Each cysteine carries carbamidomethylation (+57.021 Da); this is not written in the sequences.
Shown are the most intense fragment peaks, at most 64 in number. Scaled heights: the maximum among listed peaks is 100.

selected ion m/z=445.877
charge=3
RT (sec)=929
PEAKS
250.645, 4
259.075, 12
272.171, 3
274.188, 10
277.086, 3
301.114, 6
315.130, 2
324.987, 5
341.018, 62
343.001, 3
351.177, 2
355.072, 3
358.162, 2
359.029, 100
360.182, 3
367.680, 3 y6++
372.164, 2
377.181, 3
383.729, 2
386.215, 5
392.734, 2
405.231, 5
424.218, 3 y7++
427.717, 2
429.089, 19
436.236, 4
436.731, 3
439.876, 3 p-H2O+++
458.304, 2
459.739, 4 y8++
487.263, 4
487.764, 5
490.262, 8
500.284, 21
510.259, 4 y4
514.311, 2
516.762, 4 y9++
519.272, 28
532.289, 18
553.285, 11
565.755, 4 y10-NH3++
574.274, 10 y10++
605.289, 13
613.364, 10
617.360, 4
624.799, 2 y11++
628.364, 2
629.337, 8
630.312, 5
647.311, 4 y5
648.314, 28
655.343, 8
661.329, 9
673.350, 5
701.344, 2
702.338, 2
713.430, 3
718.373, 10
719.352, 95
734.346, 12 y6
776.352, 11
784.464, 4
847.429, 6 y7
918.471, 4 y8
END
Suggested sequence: STDNALSHFESK
Est. probability: 0.90
Chemical formula: C56H86N16O22; Bonds covered: 8 of 11; Source protein: Peptidase, M20 (Glutamate carboxypeptidase) family (MXAN_6011, Q1CZM7); Taxon: Myxococcus xanthus; Stretches of unproven order: F9-K12

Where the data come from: Organism: Myxococcus xanthus DK 1622. Experimental condition: strain: DK1622 background; material: cells. Protease used: trypsin. Acquired on Orbitrap Exploris 480 with HCD.